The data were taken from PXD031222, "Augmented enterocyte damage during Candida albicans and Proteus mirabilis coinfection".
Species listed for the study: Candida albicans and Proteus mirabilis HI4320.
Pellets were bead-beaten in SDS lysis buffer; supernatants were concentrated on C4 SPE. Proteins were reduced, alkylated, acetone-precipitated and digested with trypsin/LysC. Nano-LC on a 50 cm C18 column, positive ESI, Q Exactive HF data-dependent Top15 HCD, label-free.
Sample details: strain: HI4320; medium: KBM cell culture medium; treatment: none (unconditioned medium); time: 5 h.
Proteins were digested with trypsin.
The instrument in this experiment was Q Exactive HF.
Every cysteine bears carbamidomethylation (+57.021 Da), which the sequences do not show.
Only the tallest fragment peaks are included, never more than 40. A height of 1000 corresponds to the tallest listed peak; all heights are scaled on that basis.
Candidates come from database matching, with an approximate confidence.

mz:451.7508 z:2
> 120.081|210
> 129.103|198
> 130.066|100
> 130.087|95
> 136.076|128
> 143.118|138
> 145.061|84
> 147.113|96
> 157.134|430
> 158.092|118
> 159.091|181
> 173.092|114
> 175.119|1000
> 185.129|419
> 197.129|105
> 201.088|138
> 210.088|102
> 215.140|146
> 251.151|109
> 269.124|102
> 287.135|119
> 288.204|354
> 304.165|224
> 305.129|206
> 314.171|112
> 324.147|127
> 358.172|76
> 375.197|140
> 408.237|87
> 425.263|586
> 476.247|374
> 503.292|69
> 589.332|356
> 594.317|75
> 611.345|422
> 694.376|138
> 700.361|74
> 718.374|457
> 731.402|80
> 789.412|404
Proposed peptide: IAEITAER
Confidence: 0.99
Precursor mass error: +0.2 ppm | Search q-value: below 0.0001 | Protein match: Tripeptide aminopeptidase (I3679_009910, A0ABD5LWR0) | Protein positions: 107-114 | Species: Proteus mirabilis | Measured neutral mass: 901.487 Da | Order taken from the database: none
Assigned peaks:
- a2, 157.134
- y1-NH3, 158.092
- int. TA, 173.092
- y1, 175.119
- b2, 185.129
- int. IT-H2O, 197.129
- int. AE, 201.088
- int. IT, 215.140
- y2-NH3, 287.135
- y2, 304.165
- b3, 314.171
- y3-NH3, 358.172
- y3, 375.197
- y4, 476.247
- y5, 589.332
- y6-H2O, 700.361
- y6, 718.374
- y7, 789.412